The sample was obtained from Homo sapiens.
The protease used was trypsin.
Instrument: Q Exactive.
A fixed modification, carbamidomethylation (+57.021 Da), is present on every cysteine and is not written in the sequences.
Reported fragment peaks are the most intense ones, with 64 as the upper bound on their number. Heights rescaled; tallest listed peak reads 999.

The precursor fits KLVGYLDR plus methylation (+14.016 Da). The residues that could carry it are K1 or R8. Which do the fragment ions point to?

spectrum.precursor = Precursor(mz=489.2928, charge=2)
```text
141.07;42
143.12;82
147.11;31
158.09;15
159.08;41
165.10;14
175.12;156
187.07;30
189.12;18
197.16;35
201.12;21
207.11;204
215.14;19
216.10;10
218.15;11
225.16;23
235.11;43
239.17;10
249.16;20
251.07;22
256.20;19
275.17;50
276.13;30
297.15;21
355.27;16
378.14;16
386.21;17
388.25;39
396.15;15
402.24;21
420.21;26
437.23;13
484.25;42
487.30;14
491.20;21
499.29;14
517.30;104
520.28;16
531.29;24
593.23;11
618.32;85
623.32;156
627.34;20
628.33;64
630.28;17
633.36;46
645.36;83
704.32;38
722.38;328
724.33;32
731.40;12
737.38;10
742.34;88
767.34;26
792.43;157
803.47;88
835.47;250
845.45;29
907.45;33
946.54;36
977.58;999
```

With the modification at K1, the peptide reads K[+14.0157]LVGYLDR. For y(1) at 175.12, y(6) at 722.38 and y(7) at 835.47, K1 gives a match and placement on R8 gives none.

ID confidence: 0.90
Annotated peaks: 977.58 = parent, 722.38 = y(6), 835.47 = y(7), 175.12 = y(1), 623.32 = y(5), 803.47 = b(7), 256.20 = b(2), 386.21 = y(3)-NH3, 355.27 = b(3), 158.09 = y(1)-NH3, 239.17 = b(2)-NH3